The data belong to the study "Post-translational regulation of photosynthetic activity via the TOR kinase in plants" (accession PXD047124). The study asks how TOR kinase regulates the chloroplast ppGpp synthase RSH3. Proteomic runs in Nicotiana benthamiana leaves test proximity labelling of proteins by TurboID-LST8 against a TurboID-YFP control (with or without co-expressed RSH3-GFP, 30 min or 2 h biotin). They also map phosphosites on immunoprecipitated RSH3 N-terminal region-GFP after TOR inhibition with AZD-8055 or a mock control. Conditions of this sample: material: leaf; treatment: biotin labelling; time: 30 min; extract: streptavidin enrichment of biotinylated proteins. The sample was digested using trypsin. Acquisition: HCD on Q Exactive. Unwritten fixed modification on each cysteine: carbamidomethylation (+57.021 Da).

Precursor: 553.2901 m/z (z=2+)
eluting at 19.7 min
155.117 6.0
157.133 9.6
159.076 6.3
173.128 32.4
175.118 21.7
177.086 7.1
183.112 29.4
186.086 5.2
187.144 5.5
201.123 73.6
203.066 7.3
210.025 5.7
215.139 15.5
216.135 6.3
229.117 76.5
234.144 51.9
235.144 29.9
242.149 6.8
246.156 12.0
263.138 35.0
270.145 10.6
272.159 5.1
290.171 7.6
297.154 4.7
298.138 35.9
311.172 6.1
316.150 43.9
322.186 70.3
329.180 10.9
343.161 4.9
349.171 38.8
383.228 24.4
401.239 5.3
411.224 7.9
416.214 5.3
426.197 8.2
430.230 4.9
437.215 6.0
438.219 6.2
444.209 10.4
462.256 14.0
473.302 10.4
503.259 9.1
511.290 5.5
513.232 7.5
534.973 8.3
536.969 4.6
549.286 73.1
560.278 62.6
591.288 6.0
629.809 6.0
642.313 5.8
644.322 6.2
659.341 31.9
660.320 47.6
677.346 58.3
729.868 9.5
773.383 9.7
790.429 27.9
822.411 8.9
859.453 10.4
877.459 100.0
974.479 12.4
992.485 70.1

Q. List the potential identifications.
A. LDSLQSIDSK
How sure: high

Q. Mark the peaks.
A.
877.459	y8
229.117	b2
201.123	a2
549.286	y5
992.485	y9
677.346	y6
234.144	y2
660.320	y6-NH3
316.150	b3
349.171	y3
298.138	b3-H2O
659.341	y6-H2O
790.429	y7
462.256	y4
974.479	y9-H2O
329.180	SLQ internal
444.209	DSLQ internal
859.453	y8-H2O
411.224	b4-H2O
203.066	DS internal
242.149	LQ internal
216.135	y2-H2O
644.322	b6
311.172	SLQ-H2O internal
416.214	SLQS internal
430.230	y8-H2O++

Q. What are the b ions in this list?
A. b2, b3 and b6.

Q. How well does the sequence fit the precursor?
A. The calculated m/z comes out at 553.2904, for an error of -0.6 ppm.

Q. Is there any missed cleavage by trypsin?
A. It has none.

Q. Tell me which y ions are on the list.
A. y2, y3, y4, y5, y6, y7, y8 and y9.